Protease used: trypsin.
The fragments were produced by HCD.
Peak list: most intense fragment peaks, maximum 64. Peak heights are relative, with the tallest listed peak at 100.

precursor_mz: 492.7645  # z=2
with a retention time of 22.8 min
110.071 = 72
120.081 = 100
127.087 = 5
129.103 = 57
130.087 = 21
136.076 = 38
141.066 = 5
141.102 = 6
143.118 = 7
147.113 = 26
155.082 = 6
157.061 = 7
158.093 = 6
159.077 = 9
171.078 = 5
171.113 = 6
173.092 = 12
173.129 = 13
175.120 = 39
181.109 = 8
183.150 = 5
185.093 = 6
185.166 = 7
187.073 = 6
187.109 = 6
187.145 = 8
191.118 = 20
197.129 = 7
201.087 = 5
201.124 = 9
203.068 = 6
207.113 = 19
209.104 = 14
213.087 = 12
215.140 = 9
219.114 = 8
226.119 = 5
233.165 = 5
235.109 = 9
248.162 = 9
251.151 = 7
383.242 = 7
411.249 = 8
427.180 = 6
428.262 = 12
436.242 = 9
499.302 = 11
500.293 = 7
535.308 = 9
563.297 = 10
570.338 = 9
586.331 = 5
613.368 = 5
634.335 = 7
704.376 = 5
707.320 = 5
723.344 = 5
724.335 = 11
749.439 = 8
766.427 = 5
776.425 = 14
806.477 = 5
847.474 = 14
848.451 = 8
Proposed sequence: HAYIPIDR - confident, 98%
Precursor mass error: -4.5 ppm
Intensity explained: 27%
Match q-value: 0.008
Residues the ladder does not order: P5-D7
Assignments:
- immonium H, 110.071
- immonium Y, 136.076
- y1-NH3+, 158.093
- y1+, 175.120
- a2+, 181.109
- b2+, 209.104
- y4+, 500.293
- y5+, 613.368
- y6+, 776.425
- y7+, 847.474